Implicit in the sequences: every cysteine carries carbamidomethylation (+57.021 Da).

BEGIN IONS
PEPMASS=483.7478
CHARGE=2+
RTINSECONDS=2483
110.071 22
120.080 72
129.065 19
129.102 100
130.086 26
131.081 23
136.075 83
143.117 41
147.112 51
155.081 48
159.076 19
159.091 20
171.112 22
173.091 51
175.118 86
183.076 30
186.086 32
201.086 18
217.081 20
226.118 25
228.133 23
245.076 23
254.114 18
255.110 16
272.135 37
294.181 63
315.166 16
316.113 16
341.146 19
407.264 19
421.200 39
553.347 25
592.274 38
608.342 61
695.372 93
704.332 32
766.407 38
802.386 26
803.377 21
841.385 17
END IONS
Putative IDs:
1. EAASSNIFK (very strong, 99%)
Modifications: none | Molecular formula: C42H67N11O15 | Precursor mass error: -0.8 ppm | Intensity explained: 51% | Measured neutral mass: 965.481 Da | Order taken from the database: E1-A2, S5-N6
Annotated peaks:
120.080  Imm-F
129.102  y_1-H2O
130.086  y_1-NH3
131.081  int(AS-CO)
147.112  y_1
159.076  int(AS)
173.091  a_2
183.076  b_2-H2O
201.086  b_2
228.133  int(NI)
254.114  b_3-H2O
294.181  y_2
315.166  int(SNI)
341.146  b_4-H2O
407.264  y_3
608.342  y_5
695.372  y_6
766.407  y_7

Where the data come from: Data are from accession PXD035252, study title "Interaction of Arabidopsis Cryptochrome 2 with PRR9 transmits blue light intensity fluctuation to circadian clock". Taxon: Arabidopsis thaliana. Experimental condition: genotype: PRR9:PRR9-GFP transgenic; material: seedlings; treatment: blue light 40 µmol m-2 s-1; time: 5 h blue light from ZT0 (ZT5); medium: MS medium with 3% sucrose; extract: GFP-Trap immunoprecipitation of PRR9-GFP, on-bead trypsin digest. Protein digestion was performed with trypsin. MS instrument: Orbitrap Fusion Lumos | fragmentation: HCD.